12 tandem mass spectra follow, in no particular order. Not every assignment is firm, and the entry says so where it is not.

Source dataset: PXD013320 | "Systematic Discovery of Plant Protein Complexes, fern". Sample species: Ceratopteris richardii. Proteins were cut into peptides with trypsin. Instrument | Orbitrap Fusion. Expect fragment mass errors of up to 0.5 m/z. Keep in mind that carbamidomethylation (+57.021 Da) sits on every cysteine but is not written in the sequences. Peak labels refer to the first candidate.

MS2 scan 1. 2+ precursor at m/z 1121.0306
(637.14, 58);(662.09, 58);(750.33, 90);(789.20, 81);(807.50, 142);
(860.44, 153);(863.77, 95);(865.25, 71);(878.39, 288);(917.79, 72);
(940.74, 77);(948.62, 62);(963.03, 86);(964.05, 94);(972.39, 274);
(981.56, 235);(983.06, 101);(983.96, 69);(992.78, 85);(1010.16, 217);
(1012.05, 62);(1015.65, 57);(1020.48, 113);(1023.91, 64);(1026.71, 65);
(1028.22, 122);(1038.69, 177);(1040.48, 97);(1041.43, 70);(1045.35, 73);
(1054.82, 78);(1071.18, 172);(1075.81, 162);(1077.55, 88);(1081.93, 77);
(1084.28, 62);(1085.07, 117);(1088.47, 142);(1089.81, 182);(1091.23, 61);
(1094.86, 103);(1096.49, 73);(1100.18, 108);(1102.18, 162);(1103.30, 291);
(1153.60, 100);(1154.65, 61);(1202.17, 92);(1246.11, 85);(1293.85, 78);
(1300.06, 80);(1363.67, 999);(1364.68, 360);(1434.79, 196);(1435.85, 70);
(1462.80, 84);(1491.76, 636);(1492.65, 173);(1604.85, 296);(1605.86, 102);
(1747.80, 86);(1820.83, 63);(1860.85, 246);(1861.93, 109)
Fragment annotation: y9 1040.48, y10 +I 1153.60, y12 +PI 1363.67, y13 +A 1434.79, y14 +G 1491.76, y15 +L 1604.85, y17 +SE 1820.83, y19²⁺ +YA 1028.22, b6 637.14, b7 +L 750.33, b8 +G 807.50, b9 +A 878.39, b11 +PI 1088.47, b16 1747.80, b17 +L 1860.85, b18²⁺ +T 981.56, b19²⁺ +G 1010.16, b20²⁺ +G 1038.69, b9-H2O 860.44, y9 iso1 1041.43, y10 iso1 1154.65, y12 iso1 1364.68, y13 iso1 1435.85, y14 iso1 1492.65, y15 iso1 1605.86, b17 iso1 1861.93
Assignment: ADYASELGAPIIMHDYLTGGF
Match confidence: very strong
Not ruled out: none
Precursor error: +0.3 ppm
Backbone bonds with an ion: 13 of 20
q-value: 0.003

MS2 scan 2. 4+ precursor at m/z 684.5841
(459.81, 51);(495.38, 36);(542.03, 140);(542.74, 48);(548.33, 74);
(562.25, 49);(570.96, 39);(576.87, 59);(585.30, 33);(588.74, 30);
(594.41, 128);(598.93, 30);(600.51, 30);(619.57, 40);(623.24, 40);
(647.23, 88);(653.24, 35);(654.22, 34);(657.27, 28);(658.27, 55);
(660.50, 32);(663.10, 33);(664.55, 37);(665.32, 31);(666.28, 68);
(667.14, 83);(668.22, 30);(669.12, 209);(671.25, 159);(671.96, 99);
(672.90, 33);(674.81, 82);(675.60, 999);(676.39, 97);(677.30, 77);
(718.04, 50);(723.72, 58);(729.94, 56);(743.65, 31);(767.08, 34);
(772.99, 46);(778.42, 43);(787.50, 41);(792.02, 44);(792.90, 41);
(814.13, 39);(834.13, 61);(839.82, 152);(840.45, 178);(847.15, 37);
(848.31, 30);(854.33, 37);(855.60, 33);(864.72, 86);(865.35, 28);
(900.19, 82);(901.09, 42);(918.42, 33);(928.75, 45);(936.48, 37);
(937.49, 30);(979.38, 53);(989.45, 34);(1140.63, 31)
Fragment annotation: y4 548.33, y8 936.48, y18³⁺ 669.12, b16²⁺ 864.72, b17²⁺ +A 900.19, y8-H2O 918.42, y12²⁺ or b19-H2O³⁺ 647.23
Assignment: AQNETGEIKGHYLNATAGTTEEMLR selected as M+1
Match confidence: very strong
Not ruled out: none
Backbone bonds with an ion: 4 of 24
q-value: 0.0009

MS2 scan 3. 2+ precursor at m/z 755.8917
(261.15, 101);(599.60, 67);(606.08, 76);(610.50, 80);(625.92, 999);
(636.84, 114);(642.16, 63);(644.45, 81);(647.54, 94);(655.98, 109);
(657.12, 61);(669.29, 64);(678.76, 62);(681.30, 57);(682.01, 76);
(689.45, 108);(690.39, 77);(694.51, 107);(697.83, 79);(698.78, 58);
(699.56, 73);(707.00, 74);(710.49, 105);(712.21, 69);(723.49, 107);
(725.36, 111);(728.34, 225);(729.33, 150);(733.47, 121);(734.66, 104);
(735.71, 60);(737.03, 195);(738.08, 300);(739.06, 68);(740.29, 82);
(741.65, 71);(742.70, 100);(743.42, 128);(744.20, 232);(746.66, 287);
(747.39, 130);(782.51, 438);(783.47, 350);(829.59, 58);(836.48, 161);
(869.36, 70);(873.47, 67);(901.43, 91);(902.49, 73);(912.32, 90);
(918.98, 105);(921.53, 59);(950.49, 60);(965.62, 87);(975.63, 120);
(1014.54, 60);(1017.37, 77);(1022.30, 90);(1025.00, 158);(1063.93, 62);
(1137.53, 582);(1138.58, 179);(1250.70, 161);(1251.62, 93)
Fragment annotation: y7 689.45, y8 +F 836.48, y9 +E 965.62, y11 +N[+0.9840]G 1137.53, y12 +I 1250.70, y12²⁺ 625.92, y13²⁺ +F 699.56, b2 +LF 261.15, b8 921.53, y11 iso1 1138.58, y12 iso1 1251.62
Assignment: LFIN[+0.9840]GEFVDAISGK
Match confidence: very strong
Not ruled out: none
Precursor error: -1.8 ppm
Backbone bonds with an ion: 7 of 13
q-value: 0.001

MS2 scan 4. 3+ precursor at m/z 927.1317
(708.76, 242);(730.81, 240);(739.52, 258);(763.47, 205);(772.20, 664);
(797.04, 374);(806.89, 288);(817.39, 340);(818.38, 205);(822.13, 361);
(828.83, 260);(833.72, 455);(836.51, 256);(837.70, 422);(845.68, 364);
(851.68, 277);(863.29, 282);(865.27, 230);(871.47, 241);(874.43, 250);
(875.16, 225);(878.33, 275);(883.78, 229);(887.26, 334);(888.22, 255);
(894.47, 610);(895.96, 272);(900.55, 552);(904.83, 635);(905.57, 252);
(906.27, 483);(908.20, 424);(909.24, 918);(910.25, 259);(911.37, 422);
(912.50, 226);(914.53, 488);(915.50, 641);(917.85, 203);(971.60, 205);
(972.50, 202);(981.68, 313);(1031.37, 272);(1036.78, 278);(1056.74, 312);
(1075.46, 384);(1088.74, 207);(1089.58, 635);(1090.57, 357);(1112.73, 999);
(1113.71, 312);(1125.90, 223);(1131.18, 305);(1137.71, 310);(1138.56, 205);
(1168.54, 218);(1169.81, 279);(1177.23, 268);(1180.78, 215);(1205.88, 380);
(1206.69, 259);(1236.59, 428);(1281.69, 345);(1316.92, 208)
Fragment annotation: y8 817.39, y11 +GQS 1089.58, y12 +F 1236.59, y17²⁺ 904.83, y19²⁺ +FR 1056.74, y21²⁺ +QI 1177.23, y22²⁺ +G 1205.88, b14²⁺ 772.20, b15²⁺ +F 845.68, b18²⁺ +GQS 981.68, b22²⁺ 1131.18, b25²⁺ +NWA 1316.92, b20-H2O²⁺ 1036.78, y24³⁺ or b16²⁺ 874.43, y8 iso1 818.38, y11 iso1 1090.57
Assignment: TGPLGQIFRPDNFVFGQSGAGNNWAK selected as M+1
Match confidence: strong
Not ruled out: none
Backbone bonds with an ion: 9 of 25
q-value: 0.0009

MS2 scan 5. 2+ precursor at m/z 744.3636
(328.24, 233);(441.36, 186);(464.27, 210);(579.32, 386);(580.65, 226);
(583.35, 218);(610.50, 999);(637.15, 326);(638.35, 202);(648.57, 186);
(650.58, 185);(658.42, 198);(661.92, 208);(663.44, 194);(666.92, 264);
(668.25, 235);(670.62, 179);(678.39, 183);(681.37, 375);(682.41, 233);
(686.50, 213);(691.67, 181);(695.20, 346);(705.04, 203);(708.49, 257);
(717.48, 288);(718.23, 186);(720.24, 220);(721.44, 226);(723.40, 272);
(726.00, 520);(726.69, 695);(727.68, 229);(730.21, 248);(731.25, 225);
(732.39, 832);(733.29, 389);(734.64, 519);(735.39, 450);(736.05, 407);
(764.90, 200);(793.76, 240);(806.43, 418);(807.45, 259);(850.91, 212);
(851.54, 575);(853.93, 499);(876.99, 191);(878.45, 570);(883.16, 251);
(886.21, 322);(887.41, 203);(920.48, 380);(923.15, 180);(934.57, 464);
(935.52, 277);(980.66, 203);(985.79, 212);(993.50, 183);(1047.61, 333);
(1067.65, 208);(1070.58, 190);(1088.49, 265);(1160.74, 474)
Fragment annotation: y5 610.50, y6 +A 681.37, y8 +LG 851.54, y9 +E 980.66, y10 +S 1067.65, b6 637.15, b9 +LGA 878.45, b11 +PI 1088.49, y6-H2O 663.44, b7-H2O 732.39, b11-H2O 1070.58, b7-H2O iso1 733.29
Assignment: ADYASELGAPIIMH
Match confidence: very strong
Not ruled out: none
Precursor error: +0.0 ppm
Backbone bonds with an ion: 6 of 13
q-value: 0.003

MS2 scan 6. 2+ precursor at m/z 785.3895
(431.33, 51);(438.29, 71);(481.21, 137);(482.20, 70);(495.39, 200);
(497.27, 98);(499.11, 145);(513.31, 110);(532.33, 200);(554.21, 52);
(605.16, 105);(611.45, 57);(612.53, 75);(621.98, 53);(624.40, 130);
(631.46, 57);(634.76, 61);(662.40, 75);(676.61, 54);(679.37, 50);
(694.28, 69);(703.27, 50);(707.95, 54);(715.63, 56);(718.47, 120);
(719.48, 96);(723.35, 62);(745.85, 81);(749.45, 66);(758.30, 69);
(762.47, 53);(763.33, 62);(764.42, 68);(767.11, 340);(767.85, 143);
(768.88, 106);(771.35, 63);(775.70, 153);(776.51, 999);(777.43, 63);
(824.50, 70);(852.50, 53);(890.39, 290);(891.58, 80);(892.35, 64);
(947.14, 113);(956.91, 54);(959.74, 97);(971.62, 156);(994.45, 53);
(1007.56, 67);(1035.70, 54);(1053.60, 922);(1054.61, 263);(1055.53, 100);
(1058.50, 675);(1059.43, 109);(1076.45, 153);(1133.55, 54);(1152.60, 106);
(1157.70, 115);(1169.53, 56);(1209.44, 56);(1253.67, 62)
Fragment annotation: y4 431.33, y5 +T 532.33, y6 +V 631.46, y7 +S 718.47, y9 +TA 890.39, y10 +Y 1053.60, y11 +V 1152.60, y12 +T 1253.67, b8 852.50, y8-H2O 771.35, b5-H2O 499.11, b6-H2O 662.40, b7-H2O 763.33, b7-NH3 764.42, precursor-H2O²⁺ 776.51, y9 iso1 891.58, y10 iso1 1054.61
Assignment: SN[+0.9840]NTVYTASVTGQVK
Match confidence: weak
Not ruled out: SNN[+0.9840]TVYTASVTGQVK - weak
The peaks do not settle the modification site.

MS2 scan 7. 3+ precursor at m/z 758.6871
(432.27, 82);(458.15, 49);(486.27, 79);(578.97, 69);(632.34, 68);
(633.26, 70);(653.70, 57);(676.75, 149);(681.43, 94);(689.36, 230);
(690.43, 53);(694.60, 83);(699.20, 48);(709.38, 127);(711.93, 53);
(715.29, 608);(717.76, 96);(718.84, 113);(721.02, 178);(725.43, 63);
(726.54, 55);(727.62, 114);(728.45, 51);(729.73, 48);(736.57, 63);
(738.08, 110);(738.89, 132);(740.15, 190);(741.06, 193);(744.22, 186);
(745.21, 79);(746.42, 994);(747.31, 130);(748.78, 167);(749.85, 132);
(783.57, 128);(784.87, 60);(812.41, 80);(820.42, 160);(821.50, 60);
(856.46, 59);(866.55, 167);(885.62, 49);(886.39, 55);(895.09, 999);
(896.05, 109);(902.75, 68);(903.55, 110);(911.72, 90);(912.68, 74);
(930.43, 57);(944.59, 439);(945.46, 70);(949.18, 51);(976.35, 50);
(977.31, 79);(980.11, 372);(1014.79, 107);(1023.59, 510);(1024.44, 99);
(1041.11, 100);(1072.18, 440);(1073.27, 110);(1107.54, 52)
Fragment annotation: none
Assignment: no peptide assigned

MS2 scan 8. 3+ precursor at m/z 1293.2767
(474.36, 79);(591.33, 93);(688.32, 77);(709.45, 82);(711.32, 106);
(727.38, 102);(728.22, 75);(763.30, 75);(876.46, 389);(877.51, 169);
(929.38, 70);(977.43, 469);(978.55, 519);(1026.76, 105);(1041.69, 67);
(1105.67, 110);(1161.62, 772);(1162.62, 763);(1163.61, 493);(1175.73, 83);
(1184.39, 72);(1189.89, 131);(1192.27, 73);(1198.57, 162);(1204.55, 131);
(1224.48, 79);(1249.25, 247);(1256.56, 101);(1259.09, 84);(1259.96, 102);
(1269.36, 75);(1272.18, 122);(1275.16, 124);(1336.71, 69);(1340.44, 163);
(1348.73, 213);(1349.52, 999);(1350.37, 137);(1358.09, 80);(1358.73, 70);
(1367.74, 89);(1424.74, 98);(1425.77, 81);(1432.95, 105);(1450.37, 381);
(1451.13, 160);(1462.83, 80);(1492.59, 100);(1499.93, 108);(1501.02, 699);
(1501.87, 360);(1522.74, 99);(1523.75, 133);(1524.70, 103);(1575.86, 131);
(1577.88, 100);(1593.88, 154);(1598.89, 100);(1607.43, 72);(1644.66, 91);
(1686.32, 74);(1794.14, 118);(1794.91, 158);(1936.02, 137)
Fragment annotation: y5 591.33, y8 +DGL 876.46, y9 +T 977.43, y10 +W 1163.61, y31²⁺ 1575.86, b15 1424.74, b16 +V 1523.75, b19 +AAE 1794.91, b28²⁺ 1358.09, b7-NH3 711.32, b14-NH3 1336.71, b22-H2O²⁺ 1026.76, b24-H2O²⁺ 1105.67, b25-H2O²⁺ 1198.57, b26-H2O²⁺ 1249.25, b28-H2O²⁺ 1349.52, b33²⁺ or y33-H2O²⁺ 1644.66, y8 iso1 877.51, b15 iso1 1425.77, b16 iso1 1524.70
Assignment: M[+15.9949]TPQ[+0.9840]PGVPAEEAGAAVAAESSTGTWTTVWTDGLTSLDR
Match confidence: very weak
Not ruled out: M[+15.9949]TPQPGVPAEEAGAAVAAESSTGTWTTVWTDGLTSLDR selected as M+1 - very weak
The extra dalton could be deamidation or an isotope peak.

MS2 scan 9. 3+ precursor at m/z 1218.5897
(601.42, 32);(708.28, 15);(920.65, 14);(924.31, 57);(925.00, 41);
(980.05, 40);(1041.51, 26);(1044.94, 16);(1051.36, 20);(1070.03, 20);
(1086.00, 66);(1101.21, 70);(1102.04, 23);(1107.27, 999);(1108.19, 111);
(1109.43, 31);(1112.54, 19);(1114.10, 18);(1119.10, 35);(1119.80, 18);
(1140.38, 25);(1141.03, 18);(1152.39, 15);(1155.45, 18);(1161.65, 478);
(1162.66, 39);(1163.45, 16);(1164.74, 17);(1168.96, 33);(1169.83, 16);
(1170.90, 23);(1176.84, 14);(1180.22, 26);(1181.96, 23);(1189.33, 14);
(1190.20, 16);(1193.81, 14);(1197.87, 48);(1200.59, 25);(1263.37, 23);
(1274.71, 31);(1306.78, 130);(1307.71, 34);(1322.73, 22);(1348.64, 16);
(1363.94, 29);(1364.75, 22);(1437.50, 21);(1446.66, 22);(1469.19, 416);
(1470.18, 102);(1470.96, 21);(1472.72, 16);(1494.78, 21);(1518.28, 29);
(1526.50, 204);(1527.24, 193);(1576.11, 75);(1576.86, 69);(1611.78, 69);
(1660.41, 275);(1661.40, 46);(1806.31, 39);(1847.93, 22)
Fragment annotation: y10 1161.65, y19²⁺ 1119.10, y23²⁺ 1306.78, y27²⁺ 1527.24, y30²⁺ +PAV 1660.41, b6 601.42, b10 1041.51, b27²⁺ 1526.50, y16-NH3 1847.93
Assignment: GIYPAVDPLDSTSTMLQPWIVGEEHYETAQGVK and a sodium ion in place of a proton (+21.982 Da), position not fixed by the fragments
Match confidence: weak
Not ruled out: none

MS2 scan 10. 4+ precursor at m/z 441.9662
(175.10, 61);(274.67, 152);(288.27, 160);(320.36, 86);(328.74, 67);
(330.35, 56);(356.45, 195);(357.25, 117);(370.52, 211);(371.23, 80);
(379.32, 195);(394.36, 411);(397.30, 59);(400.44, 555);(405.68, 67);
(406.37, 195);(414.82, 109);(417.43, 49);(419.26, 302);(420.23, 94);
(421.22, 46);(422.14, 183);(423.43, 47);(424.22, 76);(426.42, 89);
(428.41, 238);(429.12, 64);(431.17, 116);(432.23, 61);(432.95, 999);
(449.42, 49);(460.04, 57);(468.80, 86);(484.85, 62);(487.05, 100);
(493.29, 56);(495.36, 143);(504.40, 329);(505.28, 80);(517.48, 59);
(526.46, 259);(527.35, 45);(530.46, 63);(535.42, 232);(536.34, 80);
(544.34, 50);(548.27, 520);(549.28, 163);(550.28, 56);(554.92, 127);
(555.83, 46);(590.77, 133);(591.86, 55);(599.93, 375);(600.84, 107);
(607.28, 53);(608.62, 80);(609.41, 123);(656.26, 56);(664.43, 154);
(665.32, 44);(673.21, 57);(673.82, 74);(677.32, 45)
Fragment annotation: y1 +R 175.10, y2 +L 288.27, y3 +M 419.26, y4 +E 548.27, y4²⁺ 274.67, y5 +E 677.32, y8²⁺ +GTT 468.80, y9²⁺ +A 504.40, y10²⁺ +T 554.92, y11²⁺ +A 590.77, b6 656.26, b7²⁺ +T 379.32, b8²⁺ +A 414.82, b11²⁺ +GTT 544.34, b11-H2O²⁺ 535.42, b12-H2O²⁺ 599.93, b13-H2O²⁺ 664.43, y3 iso1 420.23, y4 iso1 549.28
Assignment: GHYLNATAGTTEEMLR selected as M+1
Match confidence: very strong
Not ruled out: none
Backbone bonds with an ion: 9 of 15
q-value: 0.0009

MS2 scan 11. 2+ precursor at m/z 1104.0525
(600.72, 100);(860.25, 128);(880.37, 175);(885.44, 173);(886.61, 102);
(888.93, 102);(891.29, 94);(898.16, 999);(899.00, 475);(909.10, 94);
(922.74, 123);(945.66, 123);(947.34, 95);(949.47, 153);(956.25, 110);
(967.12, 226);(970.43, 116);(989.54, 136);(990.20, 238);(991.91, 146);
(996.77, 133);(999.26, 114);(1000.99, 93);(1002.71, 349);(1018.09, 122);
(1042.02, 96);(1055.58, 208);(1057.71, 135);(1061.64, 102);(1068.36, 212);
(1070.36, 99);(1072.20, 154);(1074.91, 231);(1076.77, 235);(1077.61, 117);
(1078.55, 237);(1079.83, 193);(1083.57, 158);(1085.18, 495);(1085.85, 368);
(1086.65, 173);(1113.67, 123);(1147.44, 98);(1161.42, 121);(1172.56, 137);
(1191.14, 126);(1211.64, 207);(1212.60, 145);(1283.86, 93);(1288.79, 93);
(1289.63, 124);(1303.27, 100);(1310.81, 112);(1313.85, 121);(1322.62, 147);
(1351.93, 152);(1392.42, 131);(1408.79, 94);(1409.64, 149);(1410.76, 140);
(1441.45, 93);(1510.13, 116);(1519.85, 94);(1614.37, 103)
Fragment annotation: none
Assignment: unknown

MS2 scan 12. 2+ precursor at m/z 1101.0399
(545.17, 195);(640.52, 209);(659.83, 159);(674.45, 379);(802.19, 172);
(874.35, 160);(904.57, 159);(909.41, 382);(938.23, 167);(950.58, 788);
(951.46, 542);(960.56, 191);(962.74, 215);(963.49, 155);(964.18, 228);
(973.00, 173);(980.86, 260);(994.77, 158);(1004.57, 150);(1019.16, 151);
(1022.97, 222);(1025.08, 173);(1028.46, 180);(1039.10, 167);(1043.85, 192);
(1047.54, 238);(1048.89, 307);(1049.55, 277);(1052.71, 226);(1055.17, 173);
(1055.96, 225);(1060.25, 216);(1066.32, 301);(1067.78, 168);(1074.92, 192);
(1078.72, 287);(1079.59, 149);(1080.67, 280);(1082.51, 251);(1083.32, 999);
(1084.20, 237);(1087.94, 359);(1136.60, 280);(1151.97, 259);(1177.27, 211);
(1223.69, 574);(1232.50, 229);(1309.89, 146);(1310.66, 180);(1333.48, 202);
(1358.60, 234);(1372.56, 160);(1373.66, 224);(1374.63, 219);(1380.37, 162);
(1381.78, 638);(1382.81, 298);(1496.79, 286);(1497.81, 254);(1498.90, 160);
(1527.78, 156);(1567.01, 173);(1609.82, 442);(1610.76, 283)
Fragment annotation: y5 674.45, y7 +YI 950.58, y8 +V 1049.55, y9 +S 1136.60, y10 +S 1223.69, y12 +GT 1381.78, y13 +D 1496.79, y14 +L 1609.82, b9-NH3 960.56, b10-NH3 1047.54, y7 iso1 951.46, y12 iso1 1382.81, y13 iso1 1497.81, y14 iso1 1610.76
Assignment: LTDNFLDGTSSVYIEELQR selected as M+1
Match confidence: strong
Not ruled out: LTDN[+0.9840]FLDGTSSVYIEELQR - very weak
The extra dalton could be deamidation or an isotope peak.
Backbone bonds with an ion: 8 of 18
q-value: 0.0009